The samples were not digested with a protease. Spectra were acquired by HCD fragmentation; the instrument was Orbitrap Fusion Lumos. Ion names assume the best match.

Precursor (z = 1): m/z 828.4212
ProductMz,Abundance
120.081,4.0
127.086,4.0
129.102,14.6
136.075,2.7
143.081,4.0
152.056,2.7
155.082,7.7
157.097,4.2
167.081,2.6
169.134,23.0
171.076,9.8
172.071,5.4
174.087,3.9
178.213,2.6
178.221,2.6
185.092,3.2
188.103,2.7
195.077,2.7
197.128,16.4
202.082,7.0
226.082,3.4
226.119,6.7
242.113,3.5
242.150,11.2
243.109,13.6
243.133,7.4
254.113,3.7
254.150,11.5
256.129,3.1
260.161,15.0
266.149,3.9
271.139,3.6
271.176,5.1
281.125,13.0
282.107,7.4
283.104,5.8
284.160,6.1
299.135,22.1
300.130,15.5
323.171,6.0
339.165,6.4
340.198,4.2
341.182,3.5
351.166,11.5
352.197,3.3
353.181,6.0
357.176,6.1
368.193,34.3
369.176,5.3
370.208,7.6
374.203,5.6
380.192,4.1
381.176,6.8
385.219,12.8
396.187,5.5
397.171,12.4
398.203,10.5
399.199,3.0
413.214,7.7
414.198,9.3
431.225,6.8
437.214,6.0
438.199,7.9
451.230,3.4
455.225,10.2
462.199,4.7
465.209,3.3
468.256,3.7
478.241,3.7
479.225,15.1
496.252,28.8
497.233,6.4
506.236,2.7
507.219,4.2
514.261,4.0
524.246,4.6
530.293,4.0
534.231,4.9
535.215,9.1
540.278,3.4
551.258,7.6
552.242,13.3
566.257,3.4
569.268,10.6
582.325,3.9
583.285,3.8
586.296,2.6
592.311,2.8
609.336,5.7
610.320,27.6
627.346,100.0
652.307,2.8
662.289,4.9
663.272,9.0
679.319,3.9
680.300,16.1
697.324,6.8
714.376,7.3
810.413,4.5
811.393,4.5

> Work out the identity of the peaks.
260.161 -> y2, 374.203 -> y3, 431.225 -> y4, 530.293 -> y5, 627.346 -> y6, 714.376 -> y7, 202.082 -> b2, 299.135 -> b3, 398.203 -> b4, 455.225 -> b5, 569.268 -> b6, 697.324 -> b7, 242.150 -> y2-18, 413.214 -> y4-18, 414.198 -> y4-17, 610.320 -> y6-17, 380.192 -> b4-18, 381.176 -> b4-17, 437.214 -> b5-18, 438.199 -> b5-17, 551.258 -> b6-18, 552.242 -> b6-17, 679.319 -> b7-18, 680.300 -> b7-17, 174.087 -> a2, 271.139 -> a3, 370.208 -> a4, 810.413 -> p-18, 811.393 -> p-17, 254.150 -> int. PVG, 266.149 -> int. SPV-18, 284.160 -> int. SPV, 300.130 -> int. GNQ, 341.182 -> int. SPVG, 368.193 -> int. PVGN, 399.199 -> int. VGNQ, 496.252 -> int. PVGNQ

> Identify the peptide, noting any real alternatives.
#1 NSPVGNQL	near certain

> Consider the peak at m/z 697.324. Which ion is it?
m/z 697.324 is identified as b7, representing the first 7 residues (NSPVGNQ), charge 1+.

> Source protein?
Ran-binding protein 9 (RANBP9, Q96S59), residues 662 to 669.

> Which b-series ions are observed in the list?
b2, b3, b4, b5, b6 and b7.